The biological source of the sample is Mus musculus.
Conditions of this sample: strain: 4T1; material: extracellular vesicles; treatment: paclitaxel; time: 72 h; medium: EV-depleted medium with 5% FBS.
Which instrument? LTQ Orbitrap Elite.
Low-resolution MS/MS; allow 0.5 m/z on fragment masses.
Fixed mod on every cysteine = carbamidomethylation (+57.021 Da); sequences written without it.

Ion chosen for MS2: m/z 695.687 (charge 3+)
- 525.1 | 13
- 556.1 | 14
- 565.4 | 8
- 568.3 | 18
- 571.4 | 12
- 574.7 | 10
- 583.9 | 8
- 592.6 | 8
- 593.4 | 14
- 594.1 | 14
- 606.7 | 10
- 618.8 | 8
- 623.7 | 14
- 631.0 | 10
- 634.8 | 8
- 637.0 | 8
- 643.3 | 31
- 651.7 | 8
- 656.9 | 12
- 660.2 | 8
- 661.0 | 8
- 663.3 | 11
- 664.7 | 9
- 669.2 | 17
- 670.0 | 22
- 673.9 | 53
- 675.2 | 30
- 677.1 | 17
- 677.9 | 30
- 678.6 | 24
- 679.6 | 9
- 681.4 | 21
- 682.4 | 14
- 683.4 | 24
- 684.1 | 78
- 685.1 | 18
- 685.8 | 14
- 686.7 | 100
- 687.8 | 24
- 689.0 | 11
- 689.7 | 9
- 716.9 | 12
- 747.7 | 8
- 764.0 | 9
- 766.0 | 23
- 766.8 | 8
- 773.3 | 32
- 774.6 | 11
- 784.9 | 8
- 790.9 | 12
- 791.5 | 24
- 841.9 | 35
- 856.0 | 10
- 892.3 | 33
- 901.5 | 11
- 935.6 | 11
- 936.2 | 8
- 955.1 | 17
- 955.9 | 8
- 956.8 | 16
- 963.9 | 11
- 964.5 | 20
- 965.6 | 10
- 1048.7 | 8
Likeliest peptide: GTGSTTGKPLHFKGCPFHR 99%
Calculated monoisotopic mass: 2084.0374 Da | Bond coverage: 8 of 18 | Source protein: Peptidyl-prolyl cis-trans isomerase D (Ppid, Q9CR16) | Location: 57-75 | Stretches of unproven order: G1-T2, G7-H11, G14-R19
Explained peaks: 773.3 -> y6, 901.5 -> y7, 1048.7 -> y8, 790.9 -> y13++, 841.9 -> y14++, 892.3 -> y15++, 935.6 -> y16++, 643.3 -> y17+++, 656.9 -> b13++, 583.9 -> b12-H2O++